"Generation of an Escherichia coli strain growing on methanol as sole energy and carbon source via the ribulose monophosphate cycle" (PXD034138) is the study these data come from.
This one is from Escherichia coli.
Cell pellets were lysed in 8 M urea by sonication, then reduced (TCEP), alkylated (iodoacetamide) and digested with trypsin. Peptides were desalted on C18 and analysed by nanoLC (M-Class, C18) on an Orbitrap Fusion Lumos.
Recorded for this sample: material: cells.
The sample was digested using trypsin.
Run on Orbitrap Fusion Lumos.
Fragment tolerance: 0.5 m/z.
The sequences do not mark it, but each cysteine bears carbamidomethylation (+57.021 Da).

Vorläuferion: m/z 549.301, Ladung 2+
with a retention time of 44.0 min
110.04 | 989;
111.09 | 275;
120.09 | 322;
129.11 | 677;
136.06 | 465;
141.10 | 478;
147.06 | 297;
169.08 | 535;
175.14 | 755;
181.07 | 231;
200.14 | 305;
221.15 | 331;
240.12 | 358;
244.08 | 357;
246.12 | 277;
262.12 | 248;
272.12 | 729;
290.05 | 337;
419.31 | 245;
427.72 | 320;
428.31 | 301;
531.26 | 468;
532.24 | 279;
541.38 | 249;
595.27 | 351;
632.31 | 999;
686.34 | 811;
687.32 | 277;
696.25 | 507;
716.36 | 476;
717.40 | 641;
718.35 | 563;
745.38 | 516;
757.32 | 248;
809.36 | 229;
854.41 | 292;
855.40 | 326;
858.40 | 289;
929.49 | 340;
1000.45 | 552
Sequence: PAATAPELTAR (99%)
Formula: C47H80N14O16
Calculated mass: 1096.5877 Da
Cleavages seen: 7 of 10
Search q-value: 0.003
Termini: one end was not made by the enzyme
Annotation:
m/z 141.10: a2
m/z 169.08: b2
m/z 175.14: y1
m/z 240.12: b3
m/z 246.12: y2
m/z 686.34: y6
m/z 687.32: y6 13C
m/z 757.32: y7
m/z 858.40: y8
m/z 929.49: y9
m/z 1000.45: y10